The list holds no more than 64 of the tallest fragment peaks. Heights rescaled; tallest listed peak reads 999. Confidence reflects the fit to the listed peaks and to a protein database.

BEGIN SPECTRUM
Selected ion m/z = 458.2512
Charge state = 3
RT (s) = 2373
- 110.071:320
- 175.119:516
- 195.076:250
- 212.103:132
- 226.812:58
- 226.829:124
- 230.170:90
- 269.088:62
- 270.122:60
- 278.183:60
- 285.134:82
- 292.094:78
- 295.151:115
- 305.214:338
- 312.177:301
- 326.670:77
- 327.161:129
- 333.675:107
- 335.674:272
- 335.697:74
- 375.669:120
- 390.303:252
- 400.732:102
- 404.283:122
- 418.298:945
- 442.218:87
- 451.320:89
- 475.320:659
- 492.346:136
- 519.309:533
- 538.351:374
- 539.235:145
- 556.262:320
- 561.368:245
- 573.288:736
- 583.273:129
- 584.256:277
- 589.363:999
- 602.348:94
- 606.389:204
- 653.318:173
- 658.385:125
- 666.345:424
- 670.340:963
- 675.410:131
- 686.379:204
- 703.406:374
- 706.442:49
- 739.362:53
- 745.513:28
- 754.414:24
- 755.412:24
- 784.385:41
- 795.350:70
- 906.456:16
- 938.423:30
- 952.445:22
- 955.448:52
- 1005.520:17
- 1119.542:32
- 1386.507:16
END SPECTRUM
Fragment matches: 175.12 y1 +R, 312.18 y2 +H, 573.29 y4 +NF, 670.34 y5 +P, 335.67 y5 2+, 784.39 y6 +N, 955.45 y8 +GN, 418.30 b1 +[TMTpro]-L, 475.32 b2 +G, 589.36 b3 +N, 703.41 b4 +N, 295.15 y2-NH3, 442.22 y3-NH3, 556.26 y4-NH3, 653.32 y5-NH3, 327.16 y5-NH3 2+, 938.42 y8-NH3, 686.38 b4-NH3, 390.30 a1, 561.37 a3, 675.41 a4, 212.10 int. NP, 285.13 int. FH, 110.07 H immonium, 305.21 tag ion
Rank 1: [TMTpro]-LGNNPNFHR, 99%
Mods: a TMTpro tag on the N-terminus
Monoisotopic mass: 1371.7332 Da
Error: -1.1 ppm
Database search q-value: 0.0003
Neutral mass: 1371.732 Da

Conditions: The protease used was trypsin. Spectra from Orbitrap Fusion Lumos.